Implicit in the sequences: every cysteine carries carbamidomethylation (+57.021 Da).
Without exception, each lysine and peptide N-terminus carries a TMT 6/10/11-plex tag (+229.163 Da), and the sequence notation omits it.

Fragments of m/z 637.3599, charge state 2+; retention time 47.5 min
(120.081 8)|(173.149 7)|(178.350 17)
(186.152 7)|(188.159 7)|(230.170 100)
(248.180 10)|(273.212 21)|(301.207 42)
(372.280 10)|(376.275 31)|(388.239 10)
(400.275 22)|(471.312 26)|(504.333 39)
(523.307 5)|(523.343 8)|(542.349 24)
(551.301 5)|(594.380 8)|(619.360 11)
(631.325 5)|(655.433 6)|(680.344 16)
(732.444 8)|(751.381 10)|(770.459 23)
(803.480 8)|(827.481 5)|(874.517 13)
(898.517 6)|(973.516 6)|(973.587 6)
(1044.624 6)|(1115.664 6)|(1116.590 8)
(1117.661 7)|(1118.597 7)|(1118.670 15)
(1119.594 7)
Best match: ASYEAFK [very high]
Modified residues: only the fixed ones; Calculated mass: 1272.7120 Da; Intensity explained: 46%; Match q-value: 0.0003; Observed mass: 1272.705 Da; Order taken from the database: none
Peak annotations: 230.170 -> whole tag, 301.207 -> b1, 376.275 -> y1, 273.212 -> a1, 680.344 -> b4, 751.381 -> b5, 388.239 -> b2, 120.081 -> immonium F, 594.380 -> y3, 523.343 -> y2, 973.516 -> y6, 551.301 -> b3, 523.307 -> a3
Probably co-isolated: AVAALDGAK, 2+, precursor 637.40. Ions: 400.275 -> b2, 471.312 -> b3, 504.333 -> y3, 542.349 -> b4, 619.360 -> y4, 655.433 -> b5, 732.444 -> y5, 770.459 -> b6, 803.480 -> y6, 827.481 -> b7, 874.517 -> y7, 898.517 -> b8, 973.587 -> y8

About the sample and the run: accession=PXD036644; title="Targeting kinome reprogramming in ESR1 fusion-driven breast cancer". The study covers Homo sapiens and Mus musculus. Experimental condition: material: patient-derived xenograft tumor; clinical group: ER-positive breast cancer; fraction: 04. Digest: trypsin. Note that the data were acquired on LTQ Orbitrap with HCD fragmentation.